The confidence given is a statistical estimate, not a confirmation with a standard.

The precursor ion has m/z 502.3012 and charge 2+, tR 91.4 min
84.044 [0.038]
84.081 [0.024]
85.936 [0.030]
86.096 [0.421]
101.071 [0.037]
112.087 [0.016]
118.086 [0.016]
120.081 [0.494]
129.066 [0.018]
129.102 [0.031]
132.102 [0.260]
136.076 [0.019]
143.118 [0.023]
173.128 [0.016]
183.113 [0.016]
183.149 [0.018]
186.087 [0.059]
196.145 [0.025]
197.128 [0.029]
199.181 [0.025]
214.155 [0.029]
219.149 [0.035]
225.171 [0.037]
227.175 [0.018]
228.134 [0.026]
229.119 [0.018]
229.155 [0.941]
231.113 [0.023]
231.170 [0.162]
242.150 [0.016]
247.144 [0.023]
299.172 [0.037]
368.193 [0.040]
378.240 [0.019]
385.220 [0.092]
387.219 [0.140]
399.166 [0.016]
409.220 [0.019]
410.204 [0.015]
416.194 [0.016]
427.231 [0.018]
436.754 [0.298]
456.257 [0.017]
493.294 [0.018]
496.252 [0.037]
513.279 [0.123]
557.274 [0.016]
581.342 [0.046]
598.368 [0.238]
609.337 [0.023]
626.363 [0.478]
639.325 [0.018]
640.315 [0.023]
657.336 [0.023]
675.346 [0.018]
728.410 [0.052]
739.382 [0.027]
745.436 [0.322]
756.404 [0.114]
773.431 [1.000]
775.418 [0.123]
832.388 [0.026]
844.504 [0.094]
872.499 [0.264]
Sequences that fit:
#1 RLDAGLFVL (strong, 95%)
Elemental formula: C47H78N12O12
Precursor error: +1.6 ppm
Cleavages seen: 6 of 8
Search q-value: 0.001
Protein: Beta-catenin-like protein 1 (CTNNBL1, Q8WYA6)
Position in protein: 485-493
Taxon: Homo sapiens
Observed mass: 1002.588 Da
Fragment annotation: 86.10 imm. L/I | 101.07 int. AG-CO | 112.09 imm. R-NH3 | 120.08 imm. F | 129.07 int. AG | 132.10 y(1) | 219.15 int. FV-CO | 229.12 int. LD | 231.17 y(2) | 242.15 int. AGL | 247.14 int. FV | 368.19 b(3)-NH3 | 378.24 y(3) | 385.22 b(3) | 387.22 b(7) 2+ | 436.75 b(8) 2+ | 456.26 b(4) | 493.29 precursor-H2O 2+ | 496.25 b(5)-NH3 | 513.28 b(5) | 598.37 a(6) | 609.34 b(6)-NH3 | 626.36 b(6) | 745.44 a(7) | 756.40 b(7)-NH3 | 773.43 b(7) | 844.50 a(8) | 872.50 b(8)

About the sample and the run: The sample is from Homo sapiens. Experimental condition: run type: fraction series; strain: SK-N-MC expressing HLA-A*02:01; material: cells; health: Ewing sarcoma; treatment: interferon gamma; dose: 100 IU/mL; time: 24 h; extract: HLA class I peptides (bb7.2 immunoprecipitation); fraction: 7. Digestion protocol: none (no protease). Spectra from Orbitrap Fusion, fragmentation method HCD.